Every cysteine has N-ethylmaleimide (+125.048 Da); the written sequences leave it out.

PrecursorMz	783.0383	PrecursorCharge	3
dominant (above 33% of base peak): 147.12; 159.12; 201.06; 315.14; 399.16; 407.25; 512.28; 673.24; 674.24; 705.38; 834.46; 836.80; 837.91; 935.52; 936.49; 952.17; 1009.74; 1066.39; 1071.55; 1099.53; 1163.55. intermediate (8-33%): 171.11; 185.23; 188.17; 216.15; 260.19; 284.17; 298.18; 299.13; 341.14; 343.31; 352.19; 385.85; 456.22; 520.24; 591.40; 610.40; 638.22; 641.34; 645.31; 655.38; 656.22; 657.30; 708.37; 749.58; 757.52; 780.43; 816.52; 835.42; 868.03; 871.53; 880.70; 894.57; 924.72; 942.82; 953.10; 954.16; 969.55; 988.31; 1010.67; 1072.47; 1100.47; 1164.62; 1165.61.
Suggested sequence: WQASSLPADDLCTENAIM[+15.9949]LK
How sure: 99%
Close rivals: -
Modified residues: oxidation on M18; Theoretical neutral mass: 2346.0872 Da; Error: +2.5 ppm; Share of listed intensity explained: 44%; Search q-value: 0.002; Order taken from the database: W1-Q2, A3-S5, A8-D10
Assignments: [(147.12, "y_1"), (159.12, "imm. W"), (260.19, "y_2"), (298.18, "b_2-NH3"), (315.14, "b_2"), (385.85, "b_7 2+"), (407.25, "y_3"), (456.22, "b_4-NH3"), (520.24, "y_4"), (591.40, "y_5"), (645.31, "a_6"), (655.38, "b_6-H2O"), (656.22, "b_6-NH3"), (673.24, "b_6"), (705.38, "y_6"), (757.52, "b_13 2+"), (780.43, "y_13-H2O 2+"), (816.52, "y_7-H2O"), (834.46, "y_7"), (835.42, "y_7 isotope"), (837.91, "y_14 2+"), (894.57, "y_15 2+"), (935.52, "y_8"), (936.49, "y_8 isotope"), (1071.55, "b_10"), (1072.47, "b_10 isotope"), (1163.55, "y_9"), (1164.62, "y_9 isotope")]

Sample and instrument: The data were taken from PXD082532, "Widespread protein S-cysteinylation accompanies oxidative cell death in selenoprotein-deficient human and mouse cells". Species listed for the study: Homo sapiens and Mus musculus. Experimental condition: extract: in-gel tryptic digest. Peptides were produced with trypsin as the protease. Run on Orbitrap Fusion Lumos, fragmented with HCD. MS2 resolution: low (0.5 m/z tolerance).